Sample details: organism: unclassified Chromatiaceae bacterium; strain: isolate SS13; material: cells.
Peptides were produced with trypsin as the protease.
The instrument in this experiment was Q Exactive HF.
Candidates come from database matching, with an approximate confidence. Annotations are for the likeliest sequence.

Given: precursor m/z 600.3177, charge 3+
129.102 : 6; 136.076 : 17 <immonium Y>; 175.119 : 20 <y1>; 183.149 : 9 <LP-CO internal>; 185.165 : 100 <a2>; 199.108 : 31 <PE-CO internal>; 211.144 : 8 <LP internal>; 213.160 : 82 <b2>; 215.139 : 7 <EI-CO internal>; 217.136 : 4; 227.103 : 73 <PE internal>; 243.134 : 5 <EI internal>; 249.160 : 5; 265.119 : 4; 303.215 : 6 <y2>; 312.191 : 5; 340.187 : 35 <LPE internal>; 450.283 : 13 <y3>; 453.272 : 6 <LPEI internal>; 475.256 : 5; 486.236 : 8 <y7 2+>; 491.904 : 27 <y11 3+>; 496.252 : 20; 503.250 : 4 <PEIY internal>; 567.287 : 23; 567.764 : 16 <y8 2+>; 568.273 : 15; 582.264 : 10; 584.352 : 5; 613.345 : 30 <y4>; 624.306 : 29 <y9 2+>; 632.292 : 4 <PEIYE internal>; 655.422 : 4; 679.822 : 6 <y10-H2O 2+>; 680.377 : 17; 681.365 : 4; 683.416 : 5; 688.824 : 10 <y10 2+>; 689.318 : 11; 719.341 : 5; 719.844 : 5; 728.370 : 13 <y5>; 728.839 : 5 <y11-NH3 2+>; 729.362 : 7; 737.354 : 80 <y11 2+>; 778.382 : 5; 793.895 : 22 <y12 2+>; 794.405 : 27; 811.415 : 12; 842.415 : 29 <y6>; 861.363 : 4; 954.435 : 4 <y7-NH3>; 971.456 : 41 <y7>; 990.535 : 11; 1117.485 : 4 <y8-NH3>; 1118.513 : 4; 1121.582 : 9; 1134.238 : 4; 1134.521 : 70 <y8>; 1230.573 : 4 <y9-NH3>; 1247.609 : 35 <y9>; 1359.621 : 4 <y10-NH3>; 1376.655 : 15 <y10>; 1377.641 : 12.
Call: LVLPEIYENN(+0.98)YFKR
How sure: 0.98
Alternative assignments: none
PTMs: deamidation on N10
Chemical formula: C85H127N19O24
Error: +0.6 ppm